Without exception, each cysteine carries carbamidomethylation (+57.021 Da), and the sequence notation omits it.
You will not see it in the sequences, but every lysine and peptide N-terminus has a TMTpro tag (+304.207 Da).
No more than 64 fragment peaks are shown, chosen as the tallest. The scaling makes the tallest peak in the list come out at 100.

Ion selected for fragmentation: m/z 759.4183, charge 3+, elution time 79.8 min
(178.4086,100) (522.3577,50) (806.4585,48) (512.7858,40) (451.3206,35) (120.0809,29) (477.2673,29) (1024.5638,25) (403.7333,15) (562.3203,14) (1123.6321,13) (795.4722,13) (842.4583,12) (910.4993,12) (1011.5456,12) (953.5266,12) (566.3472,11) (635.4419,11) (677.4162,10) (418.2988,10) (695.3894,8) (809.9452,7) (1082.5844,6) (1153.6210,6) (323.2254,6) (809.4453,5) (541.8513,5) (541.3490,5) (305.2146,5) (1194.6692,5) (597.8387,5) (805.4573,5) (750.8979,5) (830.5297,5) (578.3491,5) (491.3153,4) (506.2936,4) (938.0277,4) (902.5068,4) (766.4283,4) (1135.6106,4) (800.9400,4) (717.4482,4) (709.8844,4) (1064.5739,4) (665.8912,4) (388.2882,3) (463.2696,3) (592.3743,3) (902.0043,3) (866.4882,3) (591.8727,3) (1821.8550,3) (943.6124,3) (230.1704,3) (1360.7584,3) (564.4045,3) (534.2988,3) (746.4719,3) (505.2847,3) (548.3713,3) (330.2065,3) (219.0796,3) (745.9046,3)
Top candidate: SVSVEFAVAATDCIAK (0.99)
Modified residues: only the fixed ones
Molecular formula: C88[13C]14H168N20[15N]4O31S
Calculated mass: 2275.2379 Da
Precursor mass error: -2.1 ppm
Share of listed intensity explained: 45%
From protein: Alpha-2-HS-glycoprotein (AHSG, P12763)
Position in protein: 196-211
Species: Bos taurus
Observed mass: 2275.233 Da
Termini: one end was not made by the enzyme
Order not shown by the fragments: S1-V2
What each peak is:
y2	522.3577
b5	806.4585
y1	451.3206
imm F	120.0809
b7	1024.5638
b8	1123.6321
y4	795.4722
y5	910.4993
y6	1011.5456
b6	953.5266
y3	635.4419
b4	677.4162
y7	1082.5844
y8	1153.6210
tag ion	305.2146
b9	1194.6692
b3	578.3491
b2	491.3153
y8-H2O	1135.6106
y7-H2O	1064.5739

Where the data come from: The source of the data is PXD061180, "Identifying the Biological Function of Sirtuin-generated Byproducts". Species: Homo sapiens. Sample details: strain: HCT116; material: cell lysate; extract: soluble fraction after 48-58 °C heat gradient; multiplexed treatments: water control, O-acetyl-ADP-ribose, ADP-ribose, nicotinamide, NAD, AMP (1 mM each). Protease: trypsin. Mass spectrometer Orbitrap Fusion Lumos, fragmentation HCD.